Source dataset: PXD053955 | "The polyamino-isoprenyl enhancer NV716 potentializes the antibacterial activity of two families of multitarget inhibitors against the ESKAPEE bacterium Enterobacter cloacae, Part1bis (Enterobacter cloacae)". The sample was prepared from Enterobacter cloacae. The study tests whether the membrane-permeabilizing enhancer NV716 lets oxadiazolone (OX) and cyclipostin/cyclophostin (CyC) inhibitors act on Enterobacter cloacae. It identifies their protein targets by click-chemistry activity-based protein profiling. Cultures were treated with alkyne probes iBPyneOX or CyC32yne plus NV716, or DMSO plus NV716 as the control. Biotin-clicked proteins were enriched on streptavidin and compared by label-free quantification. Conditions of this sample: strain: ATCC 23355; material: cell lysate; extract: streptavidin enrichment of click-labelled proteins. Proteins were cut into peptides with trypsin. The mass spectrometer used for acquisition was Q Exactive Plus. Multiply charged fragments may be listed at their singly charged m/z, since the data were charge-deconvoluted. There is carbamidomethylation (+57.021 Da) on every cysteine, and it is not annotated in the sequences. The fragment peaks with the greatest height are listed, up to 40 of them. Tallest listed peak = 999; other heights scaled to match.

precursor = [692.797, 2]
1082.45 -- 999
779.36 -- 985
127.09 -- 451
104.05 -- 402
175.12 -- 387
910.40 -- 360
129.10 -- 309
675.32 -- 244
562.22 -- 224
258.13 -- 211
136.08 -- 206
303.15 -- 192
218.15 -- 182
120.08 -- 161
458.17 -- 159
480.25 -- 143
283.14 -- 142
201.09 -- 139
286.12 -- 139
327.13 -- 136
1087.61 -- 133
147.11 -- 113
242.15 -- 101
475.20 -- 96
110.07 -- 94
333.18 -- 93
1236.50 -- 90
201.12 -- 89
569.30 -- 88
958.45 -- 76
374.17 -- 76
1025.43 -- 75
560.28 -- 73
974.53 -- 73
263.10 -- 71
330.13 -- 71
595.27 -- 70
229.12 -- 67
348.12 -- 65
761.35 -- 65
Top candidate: MK[Carbamyl]GDMPSDFDAK
Posterior probability: 90%
Elemental formula: C57H89N15O21S2; Share of listed intensity explained: 63%; Bonds covered: 9 of 11; Measured neutral mass: 1383.579 Da; Order not shown by the fragments: M1-K2, P6-S7
Peak labels:
104.05,M immonium
120.08,F immonium
129.10,y1-H2O+
147.11,y1+
201.12,y2-NH3+
218.15,y2+
263.10,DF internal
286.12,b2-NH3+
303.15,b2+
333.18,y3+
458.17,b4-NH3+
475.20,b4+
480.25,y4+
562.22,PSDFD internal
595.27,y5+
761.35,y7-H2O+
779.36,y7+
910.40,y8+
1025.43,y9+
1082.45,y10+